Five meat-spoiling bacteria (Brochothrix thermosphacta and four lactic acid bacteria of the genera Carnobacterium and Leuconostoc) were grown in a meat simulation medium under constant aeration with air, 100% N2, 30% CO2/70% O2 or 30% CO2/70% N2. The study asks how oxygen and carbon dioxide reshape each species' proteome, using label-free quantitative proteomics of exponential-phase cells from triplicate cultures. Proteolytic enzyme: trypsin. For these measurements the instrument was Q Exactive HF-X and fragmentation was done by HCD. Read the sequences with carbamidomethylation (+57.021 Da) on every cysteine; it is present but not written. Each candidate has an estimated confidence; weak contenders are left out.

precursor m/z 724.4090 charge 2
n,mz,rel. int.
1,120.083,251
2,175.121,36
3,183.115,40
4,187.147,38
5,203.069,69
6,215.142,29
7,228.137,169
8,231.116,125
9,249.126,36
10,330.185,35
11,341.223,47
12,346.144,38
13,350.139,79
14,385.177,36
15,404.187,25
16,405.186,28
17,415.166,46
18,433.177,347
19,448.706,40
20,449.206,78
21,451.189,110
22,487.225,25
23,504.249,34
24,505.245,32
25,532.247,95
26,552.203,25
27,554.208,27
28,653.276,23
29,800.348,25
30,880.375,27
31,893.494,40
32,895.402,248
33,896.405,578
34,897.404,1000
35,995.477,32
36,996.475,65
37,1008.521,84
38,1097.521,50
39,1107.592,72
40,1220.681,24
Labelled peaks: [(175.121, "y1"), (228.137, "b2"), (341.223, "b3"), (893.494, "y7"), (1008.521, "y8"), (1107.592, "y9"), (1220.681, "y10")]
Best hit: LNIVDSQLNYLR (0.90)
Modifications: none | Backbone bonds with an ion: 5 of 11 | Order not fixed by the main ion series: L1-N2, S6-L11